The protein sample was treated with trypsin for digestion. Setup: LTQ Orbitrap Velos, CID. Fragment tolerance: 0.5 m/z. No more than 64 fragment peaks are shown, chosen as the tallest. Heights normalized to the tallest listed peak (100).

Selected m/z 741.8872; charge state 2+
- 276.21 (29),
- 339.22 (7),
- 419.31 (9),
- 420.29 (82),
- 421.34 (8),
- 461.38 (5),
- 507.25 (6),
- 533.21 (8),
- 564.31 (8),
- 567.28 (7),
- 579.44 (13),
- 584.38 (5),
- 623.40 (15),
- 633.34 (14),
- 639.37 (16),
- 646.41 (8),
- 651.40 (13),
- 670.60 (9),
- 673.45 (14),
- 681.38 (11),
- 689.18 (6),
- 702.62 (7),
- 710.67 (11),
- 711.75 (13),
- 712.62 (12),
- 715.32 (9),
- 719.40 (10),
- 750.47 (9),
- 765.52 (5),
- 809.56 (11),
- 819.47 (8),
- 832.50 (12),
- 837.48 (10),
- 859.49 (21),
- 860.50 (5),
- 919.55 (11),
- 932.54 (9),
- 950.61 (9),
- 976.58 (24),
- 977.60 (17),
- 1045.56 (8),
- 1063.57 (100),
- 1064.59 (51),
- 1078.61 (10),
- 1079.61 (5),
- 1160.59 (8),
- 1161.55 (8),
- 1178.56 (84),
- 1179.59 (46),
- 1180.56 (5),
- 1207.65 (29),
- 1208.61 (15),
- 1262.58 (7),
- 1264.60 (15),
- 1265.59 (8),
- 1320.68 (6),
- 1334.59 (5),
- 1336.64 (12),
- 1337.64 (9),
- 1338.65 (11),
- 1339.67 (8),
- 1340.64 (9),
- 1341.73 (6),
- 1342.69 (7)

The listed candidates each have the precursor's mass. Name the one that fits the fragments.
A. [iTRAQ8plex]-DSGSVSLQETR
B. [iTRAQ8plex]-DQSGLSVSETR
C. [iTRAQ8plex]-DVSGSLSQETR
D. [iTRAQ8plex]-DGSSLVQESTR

A, sequence [iTRAQ8plex]-DSGSVSLQETR.

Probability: 99%
Explained peaks: 276.21: y2, 533.21: y4, 646.41: y5, 832.50: y7, 919.55: y8, 976.58: y9, 1063.57: y10, 420.29: b1, 507.25: b2, 564.31: b3, 651.40: b4, 750.47: b5, 837.48: b6, 950.61: b7, 1078.61: b8, 1207.65: b9, 1045.56: y10-H2O, 633.34: b4-H2O, 819.47: b6-H2O, 932.54: b7-H2O, 623.40: a4, 421.34: b1 13C, 977.60: y9 13C, 1064.59: y10 13C, 1079.61: b8 13C, 1208.61: b9 13C